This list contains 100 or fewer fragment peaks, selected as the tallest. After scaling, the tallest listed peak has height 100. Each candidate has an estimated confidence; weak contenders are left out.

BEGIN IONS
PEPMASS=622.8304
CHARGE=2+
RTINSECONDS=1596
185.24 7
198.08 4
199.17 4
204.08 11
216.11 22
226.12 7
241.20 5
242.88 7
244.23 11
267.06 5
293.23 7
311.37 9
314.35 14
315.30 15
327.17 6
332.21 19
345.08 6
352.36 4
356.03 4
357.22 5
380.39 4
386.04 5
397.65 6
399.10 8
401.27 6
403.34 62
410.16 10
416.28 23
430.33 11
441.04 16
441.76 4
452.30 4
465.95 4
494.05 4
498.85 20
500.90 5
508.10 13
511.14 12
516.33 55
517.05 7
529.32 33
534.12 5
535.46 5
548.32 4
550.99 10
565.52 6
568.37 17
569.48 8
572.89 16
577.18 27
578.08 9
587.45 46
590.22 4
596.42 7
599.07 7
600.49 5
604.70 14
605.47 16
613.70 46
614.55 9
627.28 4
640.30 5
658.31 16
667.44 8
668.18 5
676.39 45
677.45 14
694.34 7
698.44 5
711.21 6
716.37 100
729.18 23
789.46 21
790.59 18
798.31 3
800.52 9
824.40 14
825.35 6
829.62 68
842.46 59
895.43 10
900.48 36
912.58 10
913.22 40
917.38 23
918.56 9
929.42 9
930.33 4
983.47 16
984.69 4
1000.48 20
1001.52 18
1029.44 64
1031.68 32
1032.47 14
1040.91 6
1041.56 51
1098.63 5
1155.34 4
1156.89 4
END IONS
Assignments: 716.37 y7; 829.62 y8; 1029.44 y10; 403.34 y4; 842.46 b8; 516.33 y5; 1041.56 b10; 587.45 y6; 613.70 parent-18(2+); 900.48 y9; 529.32 b5; 729.18 b7; 416.28 b4; 216.11 b2; 332.21 y3; 658.31 b6; 824.40 b8-18; 511.14 b5-18; 204.08 y2; 895.43 b9-18; 399.10 b4-17; 711.21 b7-18; 345.08 b3; 327.17 b3-18; 1098.63 b11; 698.44 y7-18; 640.30 b6-18; 199.17 b2-17; 198.08 b2-18
Peptide: SQEAIEALAQGK
Posterior probability: 0.99
PTMs: none; Chemical formula: C52H89N15O20; Theoretical neutral mass: 1243.6408 Da; Precursor mass error: +4.3 ppm; Bond coverage: 10 of 11; Protein's organism: Acetobacterium wieringae; Precursor neutral mass: 1243.646 Da

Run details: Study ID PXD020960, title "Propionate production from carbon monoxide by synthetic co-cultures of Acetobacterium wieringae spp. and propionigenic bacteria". The study's record names Acetobacterium wieringae and Anaerotignum neopropionicum DSM 3847. The sample: strain: Acetobacterium wieringae strain JM + Anaerotignum neopropionicum DSM 3847; material: cell pellet; treatment: carbon monoxide with 20 mM acetate; medium: basal medium with 1 mM formate, 0.1 g/L yeast extract, 20 mM acetate, CO/N2/CO2 (50:30:20) headspace; time: day 15; extract: SDS lysate, in-gel trypsin digest; fraction: gel slice 3. Digestion of the proteins employed trypsin. Instrument = LTQ Orbitrap; fragmentation = CID. Expect fragment mass errors of up to 0.5 m/z.